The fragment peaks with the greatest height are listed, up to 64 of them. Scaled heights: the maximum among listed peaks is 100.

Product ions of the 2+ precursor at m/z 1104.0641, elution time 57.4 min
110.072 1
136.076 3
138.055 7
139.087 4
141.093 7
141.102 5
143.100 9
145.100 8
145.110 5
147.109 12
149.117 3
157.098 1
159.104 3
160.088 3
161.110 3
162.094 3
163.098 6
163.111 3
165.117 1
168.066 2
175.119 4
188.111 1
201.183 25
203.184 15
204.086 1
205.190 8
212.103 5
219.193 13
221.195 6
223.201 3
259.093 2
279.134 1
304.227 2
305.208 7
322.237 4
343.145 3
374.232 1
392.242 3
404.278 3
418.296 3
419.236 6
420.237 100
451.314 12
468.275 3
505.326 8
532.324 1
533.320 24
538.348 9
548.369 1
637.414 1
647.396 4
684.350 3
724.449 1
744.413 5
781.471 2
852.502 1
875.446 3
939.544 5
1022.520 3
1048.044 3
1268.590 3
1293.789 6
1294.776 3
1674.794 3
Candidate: [+304.2054]-DIPNMFMDSAGSVSK[+304.2054]
How sure: high, 99%
Monoisotopic mass: 2206.1223 Da | Mass error: -3.9 ppm | Intensity explained: 47% | Cleavages seen: 12 of 14 | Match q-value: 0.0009 | Protein: Erlin-2 (ERLIN2, O94905) | Residues: 300-314 | Organism: Homo sapiens | Measured neutral mass: 2206.114 Da
Assignments:
451.314	y(1)
538.348	y(2)
637.414	y(3)
724.449	y(4)
781.471	y(5)
852.502	y(6)
939.544	y(7)
1674.794	y(13)
420.237	b(1)
533.320	b(2)
744.413	b(4)
875.446	b(5)
1022.520	b(6)
1268.590	b(8)
392.242	a(1)
505.326	a(2)
212.103	internal-PN
305.208	cleaved tag

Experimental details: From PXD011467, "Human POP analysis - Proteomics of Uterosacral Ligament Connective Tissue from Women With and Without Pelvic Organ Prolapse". The biological source of the sample is Homo sapiens. Sample details: material: uterosacral ligament connective tissue. The peptides come from proteins digested with trypsin. Acquisition instrument: Q Exactive.